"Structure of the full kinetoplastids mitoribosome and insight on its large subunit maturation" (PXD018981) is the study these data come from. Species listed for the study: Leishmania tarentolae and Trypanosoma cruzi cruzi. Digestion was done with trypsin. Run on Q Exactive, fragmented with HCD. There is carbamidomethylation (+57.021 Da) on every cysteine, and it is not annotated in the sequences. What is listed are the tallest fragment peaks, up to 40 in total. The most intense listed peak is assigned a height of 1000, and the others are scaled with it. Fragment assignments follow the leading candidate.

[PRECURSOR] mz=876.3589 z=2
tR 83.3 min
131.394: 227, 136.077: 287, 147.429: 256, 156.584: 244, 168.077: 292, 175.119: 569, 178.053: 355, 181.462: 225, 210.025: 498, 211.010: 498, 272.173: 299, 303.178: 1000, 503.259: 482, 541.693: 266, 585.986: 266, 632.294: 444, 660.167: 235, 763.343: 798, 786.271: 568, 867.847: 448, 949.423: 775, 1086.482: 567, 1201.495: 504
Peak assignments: y1+ +R (175.119) | y2+ +Q (303.178) | y4+ +AE (503.259) | y5+ +E (632.294) | y6+ +M (763.343) | y7+ +W (949.423) | y8+ +H (1086.482) | y9+ +D (1201.495) | b2-H2O+ (168.077) | b7-NH3+ (786.271) | precursor-NH3++ (867.847) | Imm-Y (136.077)
Candidates:
  QGSDYDHWMEAEQR (prob. 99%)
Elemental formula: C73H102N22O27S; Calculated mass: 1750.7005 Da; Precursor mass error: +1.5 ppm; Intensity explained: 67%; Bond coverage: 8 of 13; Organism: Leishmania tarentolae